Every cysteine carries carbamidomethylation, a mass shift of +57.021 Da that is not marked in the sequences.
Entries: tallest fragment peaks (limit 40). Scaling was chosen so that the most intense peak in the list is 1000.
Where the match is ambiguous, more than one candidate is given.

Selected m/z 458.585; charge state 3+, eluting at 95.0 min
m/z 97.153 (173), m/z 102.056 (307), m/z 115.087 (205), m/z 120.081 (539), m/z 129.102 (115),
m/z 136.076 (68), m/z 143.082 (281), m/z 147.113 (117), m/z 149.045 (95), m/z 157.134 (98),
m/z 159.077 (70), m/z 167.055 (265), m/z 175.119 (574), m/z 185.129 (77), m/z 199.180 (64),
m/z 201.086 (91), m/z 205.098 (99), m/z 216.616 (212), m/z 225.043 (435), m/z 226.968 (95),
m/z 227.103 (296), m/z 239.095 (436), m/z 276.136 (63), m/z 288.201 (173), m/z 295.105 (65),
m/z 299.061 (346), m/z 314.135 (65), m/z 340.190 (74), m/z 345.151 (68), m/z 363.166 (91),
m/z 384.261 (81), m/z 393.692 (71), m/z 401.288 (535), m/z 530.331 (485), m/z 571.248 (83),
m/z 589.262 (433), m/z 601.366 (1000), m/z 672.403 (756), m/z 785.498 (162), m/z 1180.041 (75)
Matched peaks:
* 175.119 = y1
* 288.201 = y2
* 401.288 = y3
* 530.331 = y4
* 601.366 = y5
* 672.403 = y6
* 785.498 = y7
* 205.098 = b2
* 276.136 = b3
* 363.166 = b4
* 589.262 = b6
* 384.261 = y3-NH3
* 345.151 = b4-H2O
* 571.248 = b6-H2O
* 115.087 = internal AA-CO
* 143.082 = internal AA
* 157.134 = internal LA-CO
* 159.077 = internal AS
* 185.129 = internal LA
* 201.086 = internal AE
* 227.103 = internal PE
* 314.135 = internal SPE
* 340.190 = internal PEL
* 102.056 = immonium E
* 120.081 = immonium F
Interpretation: FGASPELAAELLR
Est. probability: 0.99
Formula: C62H100N16O19 | Theoretical neutral mass: 1372.7351 Da | Species: Paracoccus denitrificans | Observed mass: 1372.733 Da | Stretches of unproven order: F1-G2, P5-E6

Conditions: Sampled organism(s): Paracoccus denitrificans PD1222. Conditions of this sample: strain: PD1222; material: cells; time: mid-exponential phase; extract: SDS lysate, tryptic peptides (SP3). The protein sample was treated with trypsin for digestion. The data come from Q Exactive.